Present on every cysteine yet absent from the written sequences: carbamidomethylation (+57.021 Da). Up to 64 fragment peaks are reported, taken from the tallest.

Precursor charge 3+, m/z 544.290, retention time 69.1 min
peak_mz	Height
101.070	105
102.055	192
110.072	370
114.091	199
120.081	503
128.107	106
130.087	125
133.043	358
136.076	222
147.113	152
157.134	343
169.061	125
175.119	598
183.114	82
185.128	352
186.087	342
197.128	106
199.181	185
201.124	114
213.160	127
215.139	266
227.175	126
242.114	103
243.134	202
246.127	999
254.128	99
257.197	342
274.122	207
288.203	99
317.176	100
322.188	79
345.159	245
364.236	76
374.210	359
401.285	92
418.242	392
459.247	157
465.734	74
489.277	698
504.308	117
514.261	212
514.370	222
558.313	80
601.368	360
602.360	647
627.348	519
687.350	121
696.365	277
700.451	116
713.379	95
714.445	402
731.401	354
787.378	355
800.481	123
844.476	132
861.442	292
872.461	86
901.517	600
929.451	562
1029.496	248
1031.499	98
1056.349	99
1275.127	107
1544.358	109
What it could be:
- RDEIICLELAATAR (prob. 99%)
Precursor neutral mass: 1629.848 Da
Fragment matches: 102.055 is immonium E; 133.043 is immonium C(cam); 175.119 is y1; 254.128 is b2-H2O; 418.242 is y4; 489.277 is y5; 514.261 is b4; 602.360 is y6; 627.348 is b5; 731.401 is y7; 787.378 is b6; 844.476 is y8; 1029.496 is b8
Another precursor seems to contribute: CLALEIGGQEVHFR, charge 3, m/z 543.61; its peaks: 274.122 is b2; 322.188 is y2; 345.159 is b3; 459.247 is y3; 558.313 is y4; 929.451 is y8

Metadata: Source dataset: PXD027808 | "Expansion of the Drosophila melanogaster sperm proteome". The biological material was derived from Drosophila melanogaster. Experimental condition: strain: w1118; material: sperm from seminal vesicles; time: 7 days old; medium: cornmeal medium. Digest: trypsin. Acquisition was done on Q Exactive.